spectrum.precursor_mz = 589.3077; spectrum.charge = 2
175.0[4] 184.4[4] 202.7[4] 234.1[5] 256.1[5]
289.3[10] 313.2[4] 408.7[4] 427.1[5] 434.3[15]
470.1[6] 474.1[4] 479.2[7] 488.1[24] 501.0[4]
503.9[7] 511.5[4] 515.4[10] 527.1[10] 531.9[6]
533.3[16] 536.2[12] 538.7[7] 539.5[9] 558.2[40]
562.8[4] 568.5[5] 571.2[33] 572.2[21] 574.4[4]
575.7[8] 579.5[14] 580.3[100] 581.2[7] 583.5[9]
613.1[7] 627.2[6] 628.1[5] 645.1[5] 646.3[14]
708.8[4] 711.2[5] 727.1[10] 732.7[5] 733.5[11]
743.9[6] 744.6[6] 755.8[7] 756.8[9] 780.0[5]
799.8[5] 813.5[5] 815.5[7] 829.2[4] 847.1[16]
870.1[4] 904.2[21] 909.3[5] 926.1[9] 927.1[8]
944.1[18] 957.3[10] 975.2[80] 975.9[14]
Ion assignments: 234.1 -> y2 +SK | 434.3 -> y4 +AE | 533.3 -> y5 +V | 646.3 -> y6 +I | 733.5 -> y7 +S | 904.2 -> y9 +GN | 975.2 -> y10 +A | 488.1 -> y10^2+ | 538.7 -> y11^2+ +T | 645.1 -> b7 | 815.5 -> b9 +VA | 256.1 -> b3-H2O | 313.2 -> b4-H2O | 427.1 -> b5-H2O | 627.2 -> b7-H2O | 175.0 -> a2 | 580.3 -> precursor-H2O^2+
Rank 1: TTAGNSIVAESK (almost certain)
Mods: none
Monoisotopic mass: 1176.5986 Da
Mass error: +1.9 ppm
Cleavages seen: 9 of 11
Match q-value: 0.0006
Protein: DNA topoisomerase 4 subunit A (parC, A0A2T5IKW7)

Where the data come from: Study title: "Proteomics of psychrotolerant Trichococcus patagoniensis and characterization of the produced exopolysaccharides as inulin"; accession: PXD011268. The specimen is from Trichococcus patagoniensis. The sample: strain: DSM 18806T; material: cells; treatment: growth at 30 °C; extract: French press lysate, in-gel tryptic digest; fraction: gel slice a. Protein cleavage by trypsin. The fragmentation method was CID, and the measurements were made on LTQ Orbitrap. The fragment scans are low resolution (about ±0.5 m/z).